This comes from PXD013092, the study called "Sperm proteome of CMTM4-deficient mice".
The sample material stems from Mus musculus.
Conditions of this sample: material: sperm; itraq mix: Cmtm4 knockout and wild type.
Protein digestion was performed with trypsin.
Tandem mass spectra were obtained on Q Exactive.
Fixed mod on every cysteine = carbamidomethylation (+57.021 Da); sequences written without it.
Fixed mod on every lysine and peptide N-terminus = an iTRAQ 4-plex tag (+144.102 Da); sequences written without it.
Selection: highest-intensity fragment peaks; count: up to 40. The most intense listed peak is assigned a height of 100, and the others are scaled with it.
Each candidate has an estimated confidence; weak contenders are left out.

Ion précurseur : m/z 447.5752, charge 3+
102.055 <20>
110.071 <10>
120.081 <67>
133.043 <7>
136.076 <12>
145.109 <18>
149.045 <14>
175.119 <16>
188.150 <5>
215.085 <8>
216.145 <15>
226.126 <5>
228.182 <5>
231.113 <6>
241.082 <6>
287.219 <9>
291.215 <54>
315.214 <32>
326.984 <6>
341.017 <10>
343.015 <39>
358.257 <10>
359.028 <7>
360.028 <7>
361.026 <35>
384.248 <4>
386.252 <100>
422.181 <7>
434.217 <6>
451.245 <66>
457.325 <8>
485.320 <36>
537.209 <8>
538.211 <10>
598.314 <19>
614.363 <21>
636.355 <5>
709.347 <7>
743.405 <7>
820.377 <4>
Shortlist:
* AVAVEEFCK - very strong
Modifications: only the fixed ones
Chemical formula: C54[13C]6H97N13[15N]2O17S
Monoisotopic mass: 1339.7050 Da
Matched intensity: 70%
Bonds covered: 8 of 8
Peaks accounted for: y1 = 291.215, y2 = 451.245, y2 2+ = 226.126, y3 = 598.314, b1 = 216.145, b2 = 315.214, b3 = 386.252, b4 = 485.320, b5 = 614.363, b6 = 743.405, y2-NH3 = 434.217, y4-H2O = 709.347, a1 = 188.150, a2 = 287.219, a3 = 358.257, a4 = 457.325, immonium E = 102.055, immonium F = 120.081, immonium C(cam) = 133.043, whole tag = 145.109